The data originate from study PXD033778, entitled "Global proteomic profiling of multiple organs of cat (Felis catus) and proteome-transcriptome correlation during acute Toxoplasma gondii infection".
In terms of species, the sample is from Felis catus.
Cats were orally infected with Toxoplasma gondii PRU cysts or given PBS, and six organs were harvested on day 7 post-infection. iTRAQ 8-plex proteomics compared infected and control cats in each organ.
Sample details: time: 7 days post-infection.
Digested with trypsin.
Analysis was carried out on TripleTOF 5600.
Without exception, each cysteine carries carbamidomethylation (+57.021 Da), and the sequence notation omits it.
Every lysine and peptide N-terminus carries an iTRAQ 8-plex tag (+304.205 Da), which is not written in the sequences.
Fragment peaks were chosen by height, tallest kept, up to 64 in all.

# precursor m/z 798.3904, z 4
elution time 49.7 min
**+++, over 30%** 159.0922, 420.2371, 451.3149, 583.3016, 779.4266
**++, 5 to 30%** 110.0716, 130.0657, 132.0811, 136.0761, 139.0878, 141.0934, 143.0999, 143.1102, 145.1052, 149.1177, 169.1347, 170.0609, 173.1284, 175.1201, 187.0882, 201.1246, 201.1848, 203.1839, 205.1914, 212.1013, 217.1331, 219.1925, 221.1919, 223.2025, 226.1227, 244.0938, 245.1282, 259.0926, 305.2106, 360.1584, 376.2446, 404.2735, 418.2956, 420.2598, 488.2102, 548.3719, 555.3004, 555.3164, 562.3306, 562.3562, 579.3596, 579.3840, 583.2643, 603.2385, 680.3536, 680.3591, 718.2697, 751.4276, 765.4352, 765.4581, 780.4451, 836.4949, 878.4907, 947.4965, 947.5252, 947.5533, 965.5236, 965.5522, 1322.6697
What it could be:
1. DYPVVSIEDPFDQDDWEAWQK - very strong, 99%
Modifications: only the fixed ones; Error: -2.1 ppm; Explained intensity: 60%; Cleavages seen: 11 of 20
Peak identities:
136.08  Imm-Y
159.09  Imm-W
173.13  SI-CO internal
201.12  SI internal
217.13  PF-CO internal
244.09  DQ internal
245.13  PF internal
305.21  whole tag
420.24  b1
451.31  y1
488.21  PFDQ internal
555.30  a2
562.36  y2-NH3
579.38  y2
583.30  b2
603.24  PFDQD internal
680.35  b3
718.27  PFDQDD internal
751.43  a4
765.46  y3
779.43  b4
836.49  y4
878.49  b5
947.53  b6-H2O
965.52  b6
1322.67  b9